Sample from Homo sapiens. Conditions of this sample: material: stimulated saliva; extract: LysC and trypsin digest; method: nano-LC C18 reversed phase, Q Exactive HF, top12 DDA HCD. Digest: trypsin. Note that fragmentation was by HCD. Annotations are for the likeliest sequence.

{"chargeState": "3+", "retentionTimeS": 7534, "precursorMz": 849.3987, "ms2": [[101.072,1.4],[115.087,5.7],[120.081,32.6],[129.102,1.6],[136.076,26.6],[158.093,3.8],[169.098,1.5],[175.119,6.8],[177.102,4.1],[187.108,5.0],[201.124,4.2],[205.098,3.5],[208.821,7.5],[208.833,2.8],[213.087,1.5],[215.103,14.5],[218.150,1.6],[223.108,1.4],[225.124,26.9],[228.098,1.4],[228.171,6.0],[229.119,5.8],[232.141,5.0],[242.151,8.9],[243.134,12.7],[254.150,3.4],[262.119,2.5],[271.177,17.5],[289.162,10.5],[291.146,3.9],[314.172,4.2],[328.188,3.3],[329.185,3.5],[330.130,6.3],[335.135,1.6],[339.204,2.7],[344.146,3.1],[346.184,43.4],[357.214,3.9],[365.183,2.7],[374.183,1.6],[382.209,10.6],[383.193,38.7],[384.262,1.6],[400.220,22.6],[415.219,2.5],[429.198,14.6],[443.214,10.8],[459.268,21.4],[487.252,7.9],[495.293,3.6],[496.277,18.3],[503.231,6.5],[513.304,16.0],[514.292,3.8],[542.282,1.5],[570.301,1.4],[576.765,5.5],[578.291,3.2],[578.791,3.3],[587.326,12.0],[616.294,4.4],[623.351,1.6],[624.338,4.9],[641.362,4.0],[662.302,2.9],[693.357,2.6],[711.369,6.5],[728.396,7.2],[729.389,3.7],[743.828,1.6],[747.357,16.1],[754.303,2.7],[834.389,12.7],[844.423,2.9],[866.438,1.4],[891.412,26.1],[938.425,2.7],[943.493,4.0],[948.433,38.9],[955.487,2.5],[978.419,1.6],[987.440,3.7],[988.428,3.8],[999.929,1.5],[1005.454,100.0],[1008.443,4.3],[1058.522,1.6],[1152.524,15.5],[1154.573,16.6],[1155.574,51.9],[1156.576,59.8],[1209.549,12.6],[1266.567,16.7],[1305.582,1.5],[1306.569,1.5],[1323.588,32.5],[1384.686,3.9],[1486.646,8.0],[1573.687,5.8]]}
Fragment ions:
y11 1005.454
y4 346.184
y10 948.433
imm(F) 120.081
y15 1323.588
imm(Y) 136.076
y9 891.412
y5 459.268
y14 1266.567
y7 747.357
y12 1152.524
y8 834.389
y13 1209.549
y6 587.326
y3 289.162
internal LQ 242.151
y16 1486.646
y1 175.119
y11²⁺ 503.231
y17 1573.687
y12²⁺ 576.765
y2 232.141
y22-H2O²⁺ 1008.443
internal GF-CO 177.102
y11-NH3 988.428
y1-NH3 158.093
y11-H2O 987.440
internal LQS 329.185
internal GF 205.098
y15²⁺ 662.302
internal GGF 262.119
y16²⁺ 743.828
internal YGGG 335.135
y7²⁺ 374.183
y15-H2O 1305.582
y15-NH3 1306.569
imm(Q) 101.072
y6-NH3 570.301
Best candidate: (+43.01)-SLRLQSSSASYGGGFGGGSC(+57.02)QLGGGR, secure, 98%
PTMs: carbamylation on the N-terminus and carbamidomethylation on C20
Formula: C103H164N36O38S
Precursor mass error: +0.6 ppm
Explained intensity: 50%
Bonds covered: 17 of 25
Protein: Keratin, type I cytoskeletal 13 (KRT13, P13646)
Position in protein: 2-27
Protein's organism: Homo sapiens
Order not shown by the fragments: S1-A9